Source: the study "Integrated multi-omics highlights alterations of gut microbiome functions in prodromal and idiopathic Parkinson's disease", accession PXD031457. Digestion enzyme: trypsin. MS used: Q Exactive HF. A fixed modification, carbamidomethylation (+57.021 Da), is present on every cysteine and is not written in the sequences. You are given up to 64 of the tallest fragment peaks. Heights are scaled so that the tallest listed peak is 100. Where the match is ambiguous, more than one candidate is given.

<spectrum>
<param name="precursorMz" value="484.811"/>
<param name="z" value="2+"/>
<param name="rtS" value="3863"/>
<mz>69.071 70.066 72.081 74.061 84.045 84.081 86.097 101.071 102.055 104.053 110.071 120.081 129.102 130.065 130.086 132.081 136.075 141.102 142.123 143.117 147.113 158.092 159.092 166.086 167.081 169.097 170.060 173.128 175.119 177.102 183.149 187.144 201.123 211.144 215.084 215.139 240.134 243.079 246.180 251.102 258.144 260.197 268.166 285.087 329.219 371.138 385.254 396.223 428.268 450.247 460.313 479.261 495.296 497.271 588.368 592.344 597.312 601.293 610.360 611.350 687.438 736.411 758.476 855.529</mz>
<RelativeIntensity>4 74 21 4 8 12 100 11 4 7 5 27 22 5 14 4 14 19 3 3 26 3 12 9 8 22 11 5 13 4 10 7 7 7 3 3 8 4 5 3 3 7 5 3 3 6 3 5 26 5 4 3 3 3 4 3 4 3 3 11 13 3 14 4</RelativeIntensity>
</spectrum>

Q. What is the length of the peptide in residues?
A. It contains 9 residues.

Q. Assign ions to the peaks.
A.
ion	m/z
y1	147.113
y2	246.180
y4	460.313
y5	588.368
y6	687.438
y7	758.476
y8	855.529
y8^2	428.268
b2	211.144
b6	610.360
y1-H2O	129.102
y1-NH3	130.086
b6-H2O	592.344
a2	183.149
internal PA-CO	141.102
internal PA	169.097
internal TL-CO	187.144
internal TL	215.139
internal PAV	268.166
internal PAVQ	396.223
internal PAVQT	497.271
immonium P	70.066
immonium V	72.081
immonium T	74.061
immonium Q-NH3	84.045
immonium K-NH3	84.081
immonium L/I	86.097
immonium Q	101.071

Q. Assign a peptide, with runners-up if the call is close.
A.
  IPAVQTLVK (prob. 99%)

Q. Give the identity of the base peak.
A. That's immonium L/I at m/z 86.097, in other words the immonium ion of leucine or isoleucine.